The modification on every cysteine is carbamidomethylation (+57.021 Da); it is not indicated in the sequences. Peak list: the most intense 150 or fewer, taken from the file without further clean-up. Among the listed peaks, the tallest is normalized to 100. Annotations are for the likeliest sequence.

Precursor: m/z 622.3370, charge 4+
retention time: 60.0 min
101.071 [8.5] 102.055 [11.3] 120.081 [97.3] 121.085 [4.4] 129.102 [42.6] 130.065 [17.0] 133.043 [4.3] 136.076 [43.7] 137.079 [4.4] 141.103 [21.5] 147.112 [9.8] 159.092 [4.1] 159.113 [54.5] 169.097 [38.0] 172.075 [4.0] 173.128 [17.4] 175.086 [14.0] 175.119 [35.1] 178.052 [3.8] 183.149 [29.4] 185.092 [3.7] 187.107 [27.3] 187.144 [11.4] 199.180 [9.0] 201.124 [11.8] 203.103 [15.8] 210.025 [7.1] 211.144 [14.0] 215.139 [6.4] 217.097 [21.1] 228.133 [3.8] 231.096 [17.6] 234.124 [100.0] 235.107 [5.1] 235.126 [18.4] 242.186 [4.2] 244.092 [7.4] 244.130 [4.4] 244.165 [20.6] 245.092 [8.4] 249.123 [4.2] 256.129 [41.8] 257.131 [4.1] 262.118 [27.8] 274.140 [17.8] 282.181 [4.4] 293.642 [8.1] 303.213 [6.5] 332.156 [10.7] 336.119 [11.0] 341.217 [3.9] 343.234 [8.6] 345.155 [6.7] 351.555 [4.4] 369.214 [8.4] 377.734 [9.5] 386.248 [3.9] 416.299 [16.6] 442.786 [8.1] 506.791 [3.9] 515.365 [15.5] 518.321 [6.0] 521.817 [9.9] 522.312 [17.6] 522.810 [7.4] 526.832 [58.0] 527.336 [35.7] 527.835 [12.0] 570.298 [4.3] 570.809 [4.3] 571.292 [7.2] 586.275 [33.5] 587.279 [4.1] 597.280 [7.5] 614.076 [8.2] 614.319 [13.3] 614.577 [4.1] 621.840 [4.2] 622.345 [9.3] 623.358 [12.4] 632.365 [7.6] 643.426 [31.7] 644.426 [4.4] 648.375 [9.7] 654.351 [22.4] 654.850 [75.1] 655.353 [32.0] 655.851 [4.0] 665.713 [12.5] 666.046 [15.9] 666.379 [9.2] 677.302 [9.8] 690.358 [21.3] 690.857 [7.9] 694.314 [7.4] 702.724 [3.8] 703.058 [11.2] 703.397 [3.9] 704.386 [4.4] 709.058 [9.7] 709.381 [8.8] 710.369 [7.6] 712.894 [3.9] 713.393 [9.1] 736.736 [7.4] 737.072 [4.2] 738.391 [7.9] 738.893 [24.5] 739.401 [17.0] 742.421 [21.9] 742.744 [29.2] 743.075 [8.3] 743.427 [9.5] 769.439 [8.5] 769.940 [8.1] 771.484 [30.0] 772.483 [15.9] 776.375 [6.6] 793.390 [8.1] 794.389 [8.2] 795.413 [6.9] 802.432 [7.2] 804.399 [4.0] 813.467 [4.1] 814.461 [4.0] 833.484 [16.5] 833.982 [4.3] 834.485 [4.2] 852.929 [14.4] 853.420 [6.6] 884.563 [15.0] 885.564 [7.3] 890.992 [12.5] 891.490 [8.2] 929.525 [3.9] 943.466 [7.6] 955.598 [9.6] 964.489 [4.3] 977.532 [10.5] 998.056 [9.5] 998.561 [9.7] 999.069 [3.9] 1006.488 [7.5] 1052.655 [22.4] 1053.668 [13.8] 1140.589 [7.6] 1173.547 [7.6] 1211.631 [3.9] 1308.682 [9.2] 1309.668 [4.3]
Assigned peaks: y1 +R (175.119), y2 +K (303.213), y3 +L (416.299), y4 +V (515.365), y5 +Q (643.426), y6 +Q (771.484), y6^2 (386.248), y7 +I (884.563), y7^2 (442.786), y8 +A (955.598), y9 +P (1052.655), y9^2 (526.832), y9^3 (351.555), y11^2 +NE (648.375), y12^2 +E (712.894), y13^2 +L (769.439), y14^2 +K (833.484), y15^2 +D (890.992), y17^2 +TL (998.056), y17^3 (665.713), b2 +NF (262.118), y6-17^2 (377.734), y9-17^2 (518.321), y12-17^2 (704.386), b2-17 (245.092), b3-18 (345.155), a2 (234.124), internal-PAI (282.181), internal-QVL (341.217), Imm-Q (101.071), Imm-E (102.055), Imm-F (120.081), Imm-F 13C (121.085), a2 13C (235.126), y9^2 13C (527.336), y9^2 13C2 (527.835), y5 13C (644.426), y17^3 13C (666.046), y17^3 13C2 (666.379), y13^2 13C (769.940), y6 13C (772.483), y14^2 13C (833.982), y14^2 13C2 (834.485), y7 13C (885.564), y15^2 13C (891.490), y17^2 13C (998.561), y17^2 13C2 (999.069), y9 13C (1053.668)
Peptide candidates:
* NFTETLDKLENEPAIQQVLKR	very high, 99%
Mods: none
Elemental formula: C109H180N30O36
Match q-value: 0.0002
Protein match: Acyl-coenzyme A oxidase (ACOX2, A0ABI7YSE2)
Taxon: Felis catus
Observed mass: 2485.319 Da
Stretches of unproven order: N1-F2, T3-E4, T5-L6, N11-E12

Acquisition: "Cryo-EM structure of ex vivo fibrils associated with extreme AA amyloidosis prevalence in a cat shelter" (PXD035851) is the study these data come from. organism=Felis catus. Recorded for this sample: strain: domestic short hair; material: kidney; health: AA amyloidosis with renal failure; setting: animal shelter. enzyme=trypsin. Spectra were recorded on Q Exactive using HCD fragmentation.